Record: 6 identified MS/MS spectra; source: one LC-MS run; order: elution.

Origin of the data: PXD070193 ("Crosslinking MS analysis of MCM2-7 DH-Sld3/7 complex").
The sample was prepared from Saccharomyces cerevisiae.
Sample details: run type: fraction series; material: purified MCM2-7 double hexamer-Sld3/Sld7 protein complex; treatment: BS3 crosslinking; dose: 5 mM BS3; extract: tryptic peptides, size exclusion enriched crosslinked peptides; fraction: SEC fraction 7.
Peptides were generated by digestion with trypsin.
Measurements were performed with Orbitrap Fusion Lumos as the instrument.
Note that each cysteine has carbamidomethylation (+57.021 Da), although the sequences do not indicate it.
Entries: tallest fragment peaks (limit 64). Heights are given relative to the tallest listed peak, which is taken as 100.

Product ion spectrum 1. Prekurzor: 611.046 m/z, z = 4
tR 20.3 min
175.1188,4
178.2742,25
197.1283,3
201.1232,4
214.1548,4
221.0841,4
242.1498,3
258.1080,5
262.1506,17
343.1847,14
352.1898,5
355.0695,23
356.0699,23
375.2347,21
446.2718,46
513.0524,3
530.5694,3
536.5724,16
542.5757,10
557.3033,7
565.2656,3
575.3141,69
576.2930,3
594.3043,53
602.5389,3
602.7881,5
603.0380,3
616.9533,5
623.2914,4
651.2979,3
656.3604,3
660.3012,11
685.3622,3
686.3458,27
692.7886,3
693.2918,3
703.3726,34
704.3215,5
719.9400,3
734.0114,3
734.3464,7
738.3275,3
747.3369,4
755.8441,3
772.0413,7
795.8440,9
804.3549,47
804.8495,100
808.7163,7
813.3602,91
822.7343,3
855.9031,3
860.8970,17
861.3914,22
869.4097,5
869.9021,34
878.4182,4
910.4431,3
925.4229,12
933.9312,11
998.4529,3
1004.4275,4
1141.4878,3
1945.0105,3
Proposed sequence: QINEHSQDRVESSDIQEALSR
Assignment confidence: confident, 99%
Fragment assignments:
175.1188	y1+ +R
262.1506	y2+ +S
375.2347	y3+ +L
446.2718	y4+ +A
575.3141	y5+ +E
703.3726	y6+ +Q
352.1898	y6++
910.4431	y16++
734.0114	y19+++ +NEH
242.1498	b2+ +QI
755.8441	b13++
813.3602	b14++ +D
542.5757	b14+++
869.9021	b15++ +I
933.9312	b16++ +Q
998.4529	b17++ +E
557.3033	y5-H2O+
685.3622	y6-H2O+
686.3458	y6-NH3+
343.1847	y6-H2O++
660.3012	b11-NH3++
747.3369	b13-NH3++
804.3549	b14-H2O++
804.8495	b14-NH3++
860.8970	b15-H2O++
861.3914	b15-NH3++
925.4229	b16-NH3++
214.1548	a2+
201.1232	int LS
258.1080	int QE
734.3464	y19+++ 13C

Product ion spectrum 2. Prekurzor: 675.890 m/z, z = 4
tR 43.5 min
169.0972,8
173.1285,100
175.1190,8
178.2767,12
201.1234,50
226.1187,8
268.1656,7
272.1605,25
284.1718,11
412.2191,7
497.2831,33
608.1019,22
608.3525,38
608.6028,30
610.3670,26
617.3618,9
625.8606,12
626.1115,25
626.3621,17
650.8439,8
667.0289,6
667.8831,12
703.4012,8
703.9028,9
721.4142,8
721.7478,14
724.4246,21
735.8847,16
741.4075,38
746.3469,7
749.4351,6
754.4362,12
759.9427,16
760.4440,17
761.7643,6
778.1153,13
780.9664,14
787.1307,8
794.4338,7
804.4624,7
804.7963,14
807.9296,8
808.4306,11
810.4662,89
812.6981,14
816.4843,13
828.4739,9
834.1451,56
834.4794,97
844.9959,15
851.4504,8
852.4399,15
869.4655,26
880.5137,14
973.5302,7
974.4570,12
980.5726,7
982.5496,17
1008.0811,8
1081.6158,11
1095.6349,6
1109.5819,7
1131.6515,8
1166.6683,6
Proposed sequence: SIAPAVFGHEAVKKGILLQMLGGVHK
Assignment confidence: confident, 99%
Fragment assignments:
284.1718	y2+ +HK
497.2831	y5+ +GGV
610.3670	y6+ +L
741.4075	y7+ +M
869.4655	y8+ +Q
982.5496	y9+ +L
1095.6349	y10+ +L
1008.0811	y19++
1081.6158	y20++ +F
721.4142	y20+++
1166.6683	y22++ +AV
778.1153	y22+++
810.4662	y23+++ +P
608.1019	y23++++
834.1451	y24+++ +A
625.8606	y24++++
201.1234	b2+ +SI
272.1605	b3+ +A
980.5726	b19++
754.4362	b22+++ +MLG
852.4399	y8-NH3+
173.1285	a2+
169.0972	int AP
268.1656	int PAV
608.3525	y23++++ 13C
608.6028	y23++++ 13C2
626.1115	y24++++ 13C
626.3621	y24++++ 13C2
721.7478	y20+++ 13C
834.4794	y24+++ 13C

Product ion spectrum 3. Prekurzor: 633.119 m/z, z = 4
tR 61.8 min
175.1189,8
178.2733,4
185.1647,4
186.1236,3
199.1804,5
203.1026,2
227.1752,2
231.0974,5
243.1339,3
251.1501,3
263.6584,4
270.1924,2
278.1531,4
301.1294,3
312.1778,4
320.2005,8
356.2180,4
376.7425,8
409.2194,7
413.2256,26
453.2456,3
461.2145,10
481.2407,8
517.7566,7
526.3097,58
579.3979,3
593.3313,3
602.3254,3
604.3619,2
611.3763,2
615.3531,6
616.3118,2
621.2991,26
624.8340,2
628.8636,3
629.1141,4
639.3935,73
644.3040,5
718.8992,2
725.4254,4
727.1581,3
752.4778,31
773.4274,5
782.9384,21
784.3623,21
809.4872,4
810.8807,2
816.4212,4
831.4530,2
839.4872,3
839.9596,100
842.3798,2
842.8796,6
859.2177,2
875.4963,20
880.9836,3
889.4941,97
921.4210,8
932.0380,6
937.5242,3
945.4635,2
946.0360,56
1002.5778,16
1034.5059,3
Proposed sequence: LRPVITELERIEDNVLIITHR
Assignment confidence: confident, 99%
Fragment assignments:
175.1189	y1+ +R
312.1778	y2+ +H
413.2256	y3+ +T
526.3097	y4+ +I
263.6584	y4++
639.3935	y5+ +I
320.2005	y5++
752.4778	y6+ +L
376.7425	y6++
270.1924	b2+ +LR
579.3979	b5+ +PVI
809.4872	b7+ +TE
604.3619	b10++ +LER
725.4254	b12++ +IE
782.9384	b13++ +D
839.9596	b14++ +N
889.4941	b15++ +V
593.3313	b15+++
946.0360	b16++ +L
1002.5778	b17++ +I
831.4530	b14-NH3++
880.9836	b15-NH3++
937.5242	b16-NH3++
628.8636	prec-NH3++++
199.1804	int LI-CO
203.1026	int TE-CO
227.1752	int LI
231.0974	int TE
243.1339	int EL
629.1141	prec-NH3++++ 13C

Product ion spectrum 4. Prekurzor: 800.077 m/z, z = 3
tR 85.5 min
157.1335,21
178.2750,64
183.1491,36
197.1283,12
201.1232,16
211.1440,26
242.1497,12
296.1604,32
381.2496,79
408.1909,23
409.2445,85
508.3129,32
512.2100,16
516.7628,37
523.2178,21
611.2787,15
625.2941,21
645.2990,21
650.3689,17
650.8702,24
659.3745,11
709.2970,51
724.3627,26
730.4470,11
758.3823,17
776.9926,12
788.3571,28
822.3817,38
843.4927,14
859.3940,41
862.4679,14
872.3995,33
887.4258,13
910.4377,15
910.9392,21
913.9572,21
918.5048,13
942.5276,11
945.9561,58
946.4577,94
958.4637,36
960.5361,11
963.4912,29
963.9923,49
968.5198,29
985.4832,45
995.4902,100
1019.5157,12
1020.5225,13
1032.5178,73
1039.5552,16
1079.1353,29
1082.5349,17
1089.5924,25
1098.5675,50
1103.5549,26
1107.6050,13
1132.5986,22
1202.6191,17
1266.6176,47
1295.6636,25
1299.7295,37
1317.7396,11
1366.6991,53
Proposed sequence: (-17.03)-QIAIVASTDHIYAPLLWDNM(+15.99)K
Assignment confidence: confident, 99%
Fragment assignments:
408.1909	y3+ +NM(+15.99)K
523.2178	y4+ +D
709.2970	y5+ +W
822.3817	y6+ +L
1032.5178	y8+ +PL
516.7628	y8++
1103.5549	y9+ +A
1266.6176	y10+ +Y
910.4377	y15++
945.9561	y16++ +A
995.4902	y17++ +V
296.1604	b3+ +(-17.03)-QIA
409.2445	b4+ +I
508.3129	b5+ +V
1019.5157	b10+
1132.5986	b11+ +I
1295.6636	b12+ +Y
1366.6991	b13+ +A
645.2990	y5-CH4SO+
758.3823	y6-CH4SO+
968.5198	y8-CH4SO+
1039.5552	y9-CH4SO+
1202.6191	y10-CH4SO+
625.2941	y10-NH3++
913.9572	y16-CH4SO++
963.4912	y17-CH4SO++
197.1283	a2+
381.2496	a4+
183.1491	int PL-CO
211.1440	int PL
910.9392	y15++ 13C
946.4577	y16++ 13C
963.9923	y17-CH4SO++ 13C
1020.5225	b10+ 13C

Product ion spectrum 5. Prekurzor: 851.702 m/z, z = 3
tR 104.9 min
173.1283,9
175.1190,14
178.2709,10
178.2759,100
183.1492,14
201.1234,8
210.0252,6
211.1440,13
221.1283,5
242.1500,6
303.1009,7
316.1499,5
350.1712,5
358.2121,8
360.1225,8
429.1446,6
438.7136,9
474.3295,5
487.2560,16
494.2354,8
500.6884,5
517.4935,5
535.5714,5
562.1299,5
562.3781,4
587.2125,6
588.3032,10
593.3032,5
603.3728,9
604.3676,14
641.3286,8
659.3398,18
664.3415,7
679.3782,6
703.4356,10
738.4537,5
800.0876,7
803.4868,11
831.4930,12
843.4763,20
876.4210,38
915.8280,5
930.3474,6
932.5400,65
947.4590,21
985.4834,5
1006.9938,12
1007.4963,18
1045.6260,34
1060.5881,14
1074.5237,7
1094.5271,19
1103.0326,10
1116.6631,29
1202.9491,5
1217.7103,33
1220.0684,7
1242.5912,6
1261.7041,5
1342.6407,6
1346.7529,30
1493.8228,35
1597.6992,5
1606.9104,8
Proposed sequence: (+42.01)-MEGSTGFDGDATTFFAPDAVFGDR
Assignment confidence: probable, 90%
Fragment assignments:
175.1190	y1+ +R
494.2354	y4+ +FGD
593.3032	y5+ +V
664.3415	y6+ +A
876.4210	y8+ +PD
438.7136	y8++
947.4590	y9+ +A
1094.5271	y10+ +F
1342.6407	y12+ +TF
303.1009	b2+ +(+42.01)-ME
360.1225	b3+ +G
429.1446	b4-H2O+
587.2125	b6-H2O+

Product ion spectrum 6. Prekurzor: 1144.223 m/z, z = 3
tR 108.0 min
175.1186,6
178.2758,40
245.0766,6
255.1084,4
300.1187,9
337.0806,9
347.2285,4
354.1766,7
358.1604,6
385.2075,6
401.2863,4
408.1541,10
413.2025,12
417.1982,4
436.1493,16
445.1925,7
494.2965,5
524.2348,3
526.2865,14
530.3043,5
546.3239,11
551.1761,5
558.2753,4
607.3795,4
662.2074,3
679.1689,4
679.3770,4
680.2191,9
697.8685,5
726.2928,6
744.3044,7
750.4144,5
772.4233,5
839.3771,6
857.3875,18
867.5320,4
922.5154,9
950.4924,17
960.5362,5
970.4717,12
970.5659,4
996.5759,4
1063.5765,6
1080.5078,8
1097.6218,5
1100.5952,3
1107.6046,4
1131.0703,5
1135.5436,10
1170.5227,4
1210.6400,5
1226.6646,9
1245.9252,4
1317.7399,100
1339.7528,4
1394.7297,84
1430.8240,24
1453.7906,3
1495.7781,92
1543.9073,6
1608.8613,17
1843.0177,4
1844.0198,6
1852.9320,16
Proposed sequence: VADEDANLNDLPETGFFENIETEFLLFTVK
Assignment confidence: probable, 90%
Fragment assignments:
347.2285	y3+ +TVK
494.2965	y4+ +F
607.3795	y5+ +L
867.5320	y7+ +FL
996.5759	y8+ +E
1097.6218	y9+ +T
1226.6646	y10+ +E
1339.7528	y11+ +I
1453.7906	y12+ +N
1131.0703	y19++
1170.5227	b11+